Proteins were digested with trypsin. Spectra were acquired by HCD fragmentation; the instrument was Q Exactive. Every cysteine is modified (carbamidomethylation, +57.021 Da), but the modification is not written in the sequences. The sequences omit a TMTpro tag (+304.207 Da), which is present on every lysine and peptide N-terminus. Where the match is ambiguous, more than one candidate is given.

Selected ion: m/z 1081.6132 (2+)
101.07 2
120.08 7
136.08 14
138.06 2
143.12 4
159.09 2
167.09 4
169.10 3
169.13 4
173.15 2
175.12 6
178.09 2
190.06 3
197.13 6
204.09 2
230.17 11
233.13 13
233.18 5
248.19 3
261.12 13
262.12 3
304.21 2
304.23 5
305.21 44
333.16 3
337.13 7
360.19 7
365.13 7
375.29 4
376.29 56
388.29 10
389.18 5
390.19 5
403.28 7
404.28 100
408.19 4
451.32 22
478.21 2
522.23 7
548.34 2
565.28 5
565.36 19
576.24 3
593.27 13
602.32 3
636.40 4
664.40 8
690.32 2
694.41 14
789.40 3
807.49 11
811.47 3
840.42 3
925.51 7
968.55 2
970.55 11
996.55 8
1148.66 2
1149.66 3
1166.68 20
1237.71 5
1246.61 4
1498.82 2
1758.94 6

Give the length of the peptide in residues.
13 residues in total.

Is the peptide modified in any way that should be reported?
Modifications to report: none.

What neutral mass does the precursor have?
2161.212 Da, calculated as (m/z − 1.00728) × 2.

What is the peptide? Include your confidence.
VPYFNAPVYLENK, probability 0.99

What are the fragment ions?
b1 (404.28), a1 (376.29), intact tag (305.21), y1 (451.32), y7 (1166.68), y2 (565.36), y3 (694.41), immonium Y (136.08), internal PYFNA (593.27), internal PY-CO (233.13), internal PY (261.12), y5 (970.55), y4 (807.49), b6 (996.55), b3 (664.40), internal PVY (360.19), immonium F (120.08), b5 (925.51), internal PYFN (522.23), internal PV (197.13), y12 (1758.94), y8 (1237.71), internal PYF (408.19), internal PV-CO (169.13), a3 (636.40), internal FNA (333.16), b4 (811.47), internal FN (262.12), y7-NH3 (1149.66), internal AP (169.10), internal PVYLE (602.32), y10 (1498.82), y2-NH3 (548.34), internal PYFNAP (690.32), a6 (968.55), y7-H2O (1148.66)